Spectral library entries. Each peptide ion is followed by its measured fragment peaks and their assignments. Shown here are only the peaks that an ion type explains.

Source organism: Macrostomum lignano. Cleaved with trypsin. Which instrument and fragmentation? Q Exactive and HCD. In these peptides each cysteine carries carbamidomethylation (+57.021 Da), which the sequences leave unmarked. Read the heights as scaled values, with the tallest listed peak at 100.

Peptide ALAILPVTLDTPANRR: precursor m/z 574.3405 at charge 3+
112.087 4 immonium R-NH3
157.134 100 a2+
169.134 29 internal-PV-CO
173.129 3 internal-VT-CO
175.119 25 y1+
183.149 8 internal-LP-CO
185.129 86 b2+
187.144 10 internal-TL-CO
197.129 14 internal-PV
201.124 6 internal-VT
211.145 11 internal-LP
215.139 17 internal-TL
256.166 45 b3+
298.175 10 internal-PVT
298.212 13 internal-LAI
341.255 8 a4+
357.704 28 y6++
369.249 11 b4+
522.284 7 y9++
526.285 11 internal-PVTLD
571.814 5 y10++
596.329 3 y5-NH3+
611.829 7 y11-NH3++
613.350 6 y5+
620.345 82 y11++
676.887 31 y12++
697.372 6 y6-NH3+
714.402 16 y6+
733.425 10 y13++
733.930 13 y13++ 13C
768.948 37 y14++
812.401 6 y7-NH3+
1026.532 6 y9-NH3+
Probability correct: 99%

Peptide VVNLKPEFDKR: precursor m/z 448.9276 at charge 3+
102.055 15 immonium E
112.087 7 immonium R-NH3
120.081 76 immonium F
158.092 8 y1-NH3+
171.149 80 a2+
175.119 66 y1+
199.144 16 b2+
303.214 83 y2+
396.206 9 y6++
460.253 10 y7++
489.198 8 internal-PEFD
565.309 10 y4+
573.817 9 y9++
617.292 6 internal-PEFDK
791.405 100 y6+
919.502 10 y7+
Probability correct: 99%

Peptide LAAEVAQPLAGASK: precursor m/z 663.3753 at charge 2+
101.072 11 immonium Q
102.056 9 immonium E
129.102 68 y1-H2O+
130.086 13 y1-NH3+
147.113 13 y1+
157.134 68 a2+
185.129 100 b2+
200.103 12 internal-AGA
217.119 49 y2-NH3+
234.144 11 y2+
256.166 41 b3+
272.124 22 internal-AAE
299.171 11 internal-VAQ
300.156 23 internal-AEV
357.212 10 a4+
362.203 28 y4+
371.194 25 internal-AAEV
385.209 26 b4+
410.239 15 internal-AQPL
433.239 28 y5+
497.272 9 internal-PLAGAS
643.378 100 y7+
754.410 19 y8-NH3+
771.438 7 y8+
842.474 29 y9+
941.540 15 y10+
1141.626 9 y12+
Probability correct: 99%

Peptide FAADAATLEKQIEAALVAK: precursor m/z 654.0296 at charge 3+
101.071 1 immonium Q
102.055 2 immonium E
115.087 2 internal-AA-CO
120.081 100 immonium F
129.103 14 y1-H2O+
130.087 4 y1-NH3+
143.081 2 internal-AA
147.113 7 y1+
159.076 2 internal-AD-CO
173.092 1 internal-AT
185.129 1 internal-AL
187.072 3 internal-AD
187.144 2 internal-TL-CO
191.118 35 a2+
197.128 1 internal-TL-H2O
200.140 2 y2-H2O+
201.123 1 y2-NH3+
215.140 3 internal-TL
218.150 10 y2+
219.113 16 b2+
226.119 2 internal-AAT-H2O
243.134 2 internal-LE
244.129 1 internal-AAT
258.109 7 internal-AAD
290.149 2 b3+
317.218 5 y3+
329.146 3 internal-AADA
385.207 2 internal-IEAA
405.177 1 b4+
430.302 2 y4+
501.341 1 y5+
572.375 2 y6+
621.320 2 b12-H2O++
701.418 2 y7+
742.939 1 y14++
778.458 1 y15++
814.500 2 y8+
871.484 2 y17++
942.555 2 y9+
1070.652 1 y10+
1071.660 1 y10+ 13C
1199.696 1 y11+
Probability correct: 99%